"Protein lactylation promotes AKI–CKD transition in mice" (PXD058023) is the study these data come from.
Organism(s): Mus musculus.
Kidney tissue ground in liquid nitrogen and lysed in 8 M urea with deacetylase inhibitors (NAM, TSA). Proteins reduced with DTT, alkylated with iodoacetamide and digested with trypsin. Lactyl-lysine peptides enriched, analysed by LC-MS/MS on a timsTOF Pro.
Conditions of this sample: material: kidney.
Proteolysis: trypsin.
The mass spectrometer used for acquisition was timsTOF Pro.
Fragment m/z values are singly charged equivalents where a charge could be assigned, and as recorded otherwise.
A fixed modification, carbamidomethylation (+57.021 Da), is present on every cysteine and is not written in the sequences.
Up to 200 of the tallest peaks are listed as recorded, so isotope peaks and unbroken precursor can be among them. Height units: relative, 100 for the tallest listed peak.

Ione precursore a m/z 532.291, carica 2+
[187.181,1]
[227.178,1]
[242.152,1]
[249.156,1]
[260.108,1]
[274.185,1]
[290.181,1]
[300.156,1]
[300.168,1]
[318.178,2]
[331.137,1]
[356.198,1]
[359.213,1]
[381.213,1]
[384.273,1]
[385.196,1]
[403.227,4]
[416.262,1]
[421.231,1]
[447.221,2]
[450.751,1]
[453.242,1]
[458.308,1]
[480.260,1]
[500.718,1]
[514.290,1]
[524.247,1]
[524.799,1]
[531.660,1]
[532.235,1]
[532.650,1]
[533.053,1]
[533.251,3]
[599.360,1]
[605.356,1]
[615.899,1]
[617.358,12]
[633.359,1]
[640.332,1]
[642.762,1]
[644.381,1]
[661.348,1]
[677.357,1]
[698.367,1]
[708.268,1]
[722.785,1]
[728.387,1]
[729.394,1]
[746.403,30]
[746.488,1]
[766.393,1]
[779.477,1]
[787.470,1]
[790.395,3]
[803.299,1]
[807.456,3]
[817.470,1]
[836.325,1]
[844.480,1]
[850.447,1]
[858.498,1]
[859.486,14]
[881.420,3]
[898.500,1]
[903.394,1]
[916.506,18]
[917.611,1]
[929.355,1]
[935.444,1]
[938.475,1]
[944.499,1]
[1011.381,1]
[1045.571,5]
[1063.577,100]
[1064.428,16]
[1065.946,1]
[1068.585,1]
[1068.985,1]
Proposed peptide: FGIEK(+86.04)EVR
Probability: 90%
Competing matches: none close
Mods: hydroxyisobutyrylation on K5 | Theoretical neutral mass: 1062.5710 Da | Share of listed intensity explained: 74% | Protein match: Hepatocyte growth factor-regulated tyrosine kinase substrate (Hgs, Q99LI8)
Ion assignments:
274.185: y2+
290.181: a3+
300.156: int. GIE
300.168: b3-H2O+
318.178: b3+
403.227: y3+
447.221: b4+
617.358: y4+
633.359: a5+
661.348: b5+
728.387: y5-H2O+
746.403: y5+
790.395: b6+
859.486: y6+
898.500: y7-H2O+
916.506: y7+
1063.577: p+